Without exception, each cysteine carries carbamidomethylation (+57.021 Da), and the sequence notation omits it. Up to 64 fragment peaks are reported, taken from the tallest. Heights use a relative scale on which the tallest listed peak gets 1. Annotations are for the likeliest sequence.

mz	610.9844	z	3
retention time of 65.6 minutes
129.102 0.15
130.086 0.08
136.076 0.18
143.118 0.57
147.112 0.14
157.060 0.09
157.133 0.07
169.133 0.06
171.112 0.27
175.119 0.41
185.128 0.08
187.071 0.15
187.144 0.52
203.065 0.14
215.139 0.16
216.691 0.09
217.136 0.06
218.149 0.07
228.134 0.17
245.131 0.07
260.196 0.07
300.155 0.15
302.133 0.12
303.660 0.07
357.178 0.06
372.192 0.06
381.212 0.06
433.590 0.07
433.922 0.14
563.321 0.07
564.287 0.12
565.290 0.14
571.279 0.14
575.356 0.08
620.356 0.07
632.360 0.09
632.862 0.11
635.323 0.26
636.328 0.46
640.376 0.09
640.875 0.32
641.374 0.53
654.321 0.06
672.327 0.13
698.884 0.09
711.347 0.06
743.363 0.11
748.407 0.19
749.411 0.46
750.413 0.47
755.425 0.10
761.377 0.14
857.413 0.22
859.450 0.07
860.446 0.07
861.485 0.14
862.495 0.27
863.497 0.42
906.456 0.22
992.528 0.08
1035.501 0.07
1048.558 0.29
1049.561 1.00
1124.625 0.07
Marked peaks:
147.112: y1
218.149: y2
381.212: y3
906.456: y8
1035.501: y9
215.139: b2
129.102: y1-H2O
130.086: y1-NH3
641.374: b6-H2O
187.144: a2
136.076: immonium Y
Sequence: TIIMVTHEPEIADYAK, 0.90
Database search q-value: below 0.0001
Protein match: ABC transporter ATP-binding protein (IGS65_003820, A0AAX1K4E5)
Location: 199-214
Species: Streptococcus mutans
Precursor neutral mass: 1829.931 Da
Order taken from the database: T1-I2, I3-H7, P9-D13

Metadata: The material is from Streptococcus mutans serotype C. The sample: material: cytoplasmic membrane; medium: Terleckyj defined medium; genotype: wild type. Cleaved with trypsin. MS used: Q Exactive HF.